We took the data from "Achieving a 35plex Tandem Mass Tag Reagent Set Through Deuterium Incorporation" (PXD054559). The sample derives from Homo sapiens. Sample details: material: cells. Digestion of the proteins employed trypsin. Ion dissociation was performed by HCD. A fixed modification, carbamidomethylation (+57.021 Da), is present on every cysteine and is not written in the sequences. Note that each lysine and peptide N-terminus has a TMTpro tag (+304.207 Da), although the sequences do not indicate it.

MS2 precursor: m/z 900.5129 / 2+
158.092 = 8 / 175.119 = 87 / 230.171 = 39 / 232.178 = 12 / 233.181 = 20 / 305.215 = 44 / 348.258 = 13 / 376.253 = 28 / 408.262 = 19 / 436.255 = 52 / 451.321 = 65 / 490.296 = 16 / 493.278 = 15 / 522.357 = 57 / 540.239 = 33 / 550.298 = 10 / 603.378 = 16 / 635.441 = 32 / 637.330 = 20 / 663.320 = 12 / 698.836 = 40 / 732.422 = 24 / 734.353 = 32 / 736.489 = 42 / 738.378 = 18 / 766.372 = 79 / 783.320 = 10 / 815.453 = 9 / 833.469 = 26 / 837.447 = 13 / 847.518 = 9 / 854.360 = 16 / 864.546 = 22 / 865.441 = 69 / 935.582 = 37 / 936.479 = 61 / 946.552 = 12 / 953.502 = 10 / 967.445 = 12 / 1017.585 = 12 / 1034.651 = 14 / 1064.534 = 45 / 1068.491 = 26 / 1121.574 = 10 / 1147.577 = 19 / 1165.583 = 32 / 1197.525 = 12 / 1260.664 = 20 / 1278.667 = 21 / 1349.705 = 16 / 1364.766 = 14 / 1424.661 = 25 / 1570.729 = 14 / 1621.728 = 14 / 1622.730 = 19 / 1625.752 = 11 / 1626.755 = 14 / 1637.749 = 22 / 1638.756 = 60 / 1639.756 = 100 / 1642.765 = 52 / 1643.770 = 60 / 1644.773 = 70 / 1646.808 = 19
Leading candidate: MGGSEVAQTLAK
Probability: 99%
PTMs: only the fixed ones | Molecular formula: C65[13C]14H136N16[15N]4O24S | Mass error: +0.2 ppm | Bond coverage: 11 of 11 | Source protein: Aminopeptidase B (RNPEP, Q9H4A4) | Protein positions: 612-623 | Protein's organism: Homo sapiens | Cleavage: one end was not made by the enzyme
Fragment matches:
b_5	766.372
b_6	865.441
y_1	451.321
b_7	936.479
y_2	522.357
b_1	436.255
b_8	1064.534
whole tag	305.215
y_4	736.489
y_6	935.582
b_9	1165.583
y_3	635.441
y_5	864.546
b_10	1278.667
b_4	637.330
b_10-H2O	1260.664
b_9-H2O	1147.577
a_1	408.262
a_5	738.378
b_11	1349.705
b_2	493.278
y_7	1034.651
y_11	1364.766
a_6	837.447
b_3	550.298
y_5-NH3	847.518